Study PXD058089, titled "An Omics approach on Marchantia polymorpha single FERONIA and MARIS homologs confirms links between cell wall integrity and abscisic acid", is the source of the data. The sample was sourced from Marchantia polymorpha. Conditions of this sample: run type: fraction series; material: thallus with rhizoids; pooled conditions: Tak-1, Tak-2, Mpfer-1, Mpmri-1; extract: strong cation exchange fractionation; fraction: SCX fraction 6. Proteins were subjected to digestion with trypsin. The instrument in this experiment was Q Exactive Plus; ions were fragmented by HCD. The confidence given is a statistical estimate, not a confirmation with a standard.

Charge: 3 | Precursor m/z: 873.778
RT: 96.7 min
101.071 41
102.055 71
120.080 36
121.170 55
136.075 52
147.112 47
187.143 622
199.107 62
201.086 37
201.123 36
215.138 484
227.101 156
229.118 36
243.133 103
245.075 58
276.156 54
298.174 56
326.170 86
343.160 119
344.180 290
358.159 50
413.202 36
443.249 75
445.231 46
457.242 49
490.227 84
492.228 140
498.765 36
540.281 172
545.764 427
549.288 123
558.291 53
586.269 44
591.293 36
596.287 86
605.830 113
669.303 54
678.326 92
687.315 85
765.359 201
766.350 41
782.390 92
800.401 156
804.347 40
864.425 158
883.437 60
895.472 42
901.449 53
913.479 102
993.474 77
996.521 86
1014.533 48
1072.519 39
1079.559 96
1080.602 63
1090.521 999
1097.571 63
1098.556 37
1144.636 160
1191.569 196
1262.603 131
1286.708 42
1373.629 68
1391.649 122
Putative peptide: TLEVDEILTTIEATPEVSSVSEEK (confidence 99%)
Elemental formula: C112H187N25O46; Explained intensity: 78%; Bonds covered: 19 of 23; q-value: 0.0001; Taxon: Marchantia polymorpha; Precursor neutral mass: 2618.312 Da
Fragment ions:
101.071 41 ?
102.055 71 imm(E)
120.080 36 ?
121.170 55 ?
136.075 52 ?
147.112 47 y_1
187.143 622 a_2
199.107 62 int TP
201.086 37 int EA
201.123 36 int EV-CO
215.138 484 b_2
227.101 156 int PE
229.118 36 int EV
243.133 103 int LE
245.075 58 int DE
276.156 54 y_2
298.174 56 ?
326.170 86 b_3-H2O
343.160 119 ?
344.180 290 b_3
358.159 50 int DEI
413.202 36 int PEVS
443.249 75 b_4
445.231 46 ?
457.242 49 ?
490.227 84 ?
492.228 140 y_4
498.765 36 ?
540.281 172 ?
545.764 427 y_10++
549.288 123 ?
558.291 53 ?
586.269 44 ?
591.293 36 y_5
596.287 86 y_11++
605.830 113 ?
669.303 54 b_6-H2O
678.326 92 y_6
687.315 85 b_6
765.359 201 y_7
766.350 41 ?
782.390 92 b_7-H2O
800.401 156 b_7
804.347 40 ?
864.425 158 y_8
883.437 60 ?
895.472 42 b_8-H2O
901.449 53 y_17-H2O++
913.479 102 b_8
993.474 77 y_9
996.521 86 b_9-H2O
1014.533 48 b_9
1072.519 39 y_10-H2O
1079.559 96 ?
1080.602 63 ?
1090.521 999 y_10
1097.571 63 b_10-H2O
1098.556 37 ?
1144.636 160 ?
1191.569 196 y_11
1262.603 131 y_12
1286.708 42 ?
1373.629 68 y_13-H2O
1391.649 122 y_13